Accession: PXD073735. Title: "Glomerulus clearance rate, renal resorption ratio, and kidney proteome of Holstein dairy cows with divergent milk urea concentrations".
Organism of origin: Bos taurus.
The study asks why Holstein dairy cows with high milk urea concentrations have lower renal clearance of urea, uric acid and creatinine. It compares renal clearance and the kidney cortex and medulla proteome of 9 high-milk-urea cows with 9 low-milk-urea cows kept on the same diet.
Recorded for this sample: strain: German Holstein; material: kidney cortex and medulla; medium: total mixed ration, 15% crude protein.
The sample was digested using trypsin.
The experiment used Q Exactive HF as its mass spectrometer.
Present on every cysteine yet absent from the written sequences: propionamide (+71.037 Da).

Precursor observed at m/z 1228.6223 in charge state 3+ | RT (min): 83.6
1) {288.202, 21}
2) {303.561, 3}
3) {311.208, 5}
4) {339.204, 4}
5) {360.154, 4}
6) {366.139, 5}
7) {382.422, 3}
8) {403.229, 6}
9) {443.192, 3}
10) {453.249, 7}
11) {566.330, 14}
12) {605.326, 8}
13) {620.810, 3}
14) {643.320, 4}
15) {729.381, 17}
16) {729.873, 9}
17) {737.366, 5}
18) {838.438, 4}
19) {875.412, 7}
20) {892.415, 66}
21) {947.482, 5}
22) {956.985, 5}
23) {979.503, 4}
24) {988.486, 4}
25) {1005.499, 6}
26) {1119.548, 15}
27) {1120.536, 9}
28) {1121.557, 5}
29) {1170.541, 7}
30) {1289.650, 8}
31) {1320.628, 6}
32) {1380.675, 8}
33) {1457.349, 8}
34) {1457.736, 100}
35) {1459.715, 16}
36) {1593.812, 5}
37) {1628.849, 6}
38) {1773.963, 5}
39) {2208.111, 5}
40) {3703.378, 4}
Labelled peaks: {"288.202": "y2 +LR", "403.229": "y3 +D", "892.415": "y7", "1005.499": "y8 +I", "1119.548": "y9 +N", "1289.650": "y11 +GI", "1457.736": "y13 +PA", "729.381": "y13++", "605.326": "b5", "1380.675": "b12", "988.486": "y8-NH3", "838.438": "b15-H2O++", "947.482": "b17-H2O++", "2208.111": "b21-H2O", "339.204": "GIPA internal", "360.154": "PDF internal", "453.249": "PAGIN internal", "566.330": "PAGINI internal"}
First choice: DKFLTPDFTSLDVLTFAGSGIPAGINIPNYDDLR as its M+1 isotope (prob. 25%)